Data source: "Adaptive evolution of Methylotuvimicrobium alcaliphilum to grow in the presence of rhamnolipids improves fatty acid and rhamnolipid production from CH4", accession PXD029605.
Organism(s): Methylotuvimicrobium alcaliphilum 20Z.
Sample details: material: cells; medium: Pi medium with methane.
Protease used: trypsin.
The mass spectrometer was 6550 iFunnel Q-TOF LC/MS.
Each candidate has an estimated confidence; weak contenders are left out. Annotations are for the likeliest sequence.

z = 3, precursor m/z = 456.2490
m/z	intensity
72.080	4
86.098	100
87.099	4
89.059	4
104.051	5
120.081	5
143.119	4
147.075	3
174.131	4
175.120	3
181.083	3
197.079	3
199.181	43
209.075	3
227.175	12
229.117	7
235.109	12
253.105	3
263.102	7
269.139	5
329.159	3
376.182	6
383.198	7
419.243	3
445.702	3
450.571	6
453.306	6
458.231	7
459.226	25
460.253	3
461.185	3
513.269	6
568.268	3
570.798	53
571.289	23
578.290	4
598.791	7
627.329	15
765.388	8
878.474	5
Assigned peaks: 175.120 = y(1); 765.388 = y(6); 383.198 = y(6)(2+); 878.474 = y(7); 513.269 = y(8)(2+); 627.329 = y(10)(2+); 227.175 = b(2); 199.181 = a(2); 450.571 = precursor-17(3+); 229.117 = int. ID; 235.109 = int. DF-28; 263.102 = int. DF; 86.098 = imm. L/I; 120.081 = imm. F
Peptide: IIDFLADEFKR
Confidence: firm, 99%
Formula: C64H99N15O18
Error: -3.0 ppm
Explained intensity: 55%
From protein: Chaperone protein DnaK (dnaK, G4T2C5)
Location: 236-246
Order not shown by the fragments: A6-K10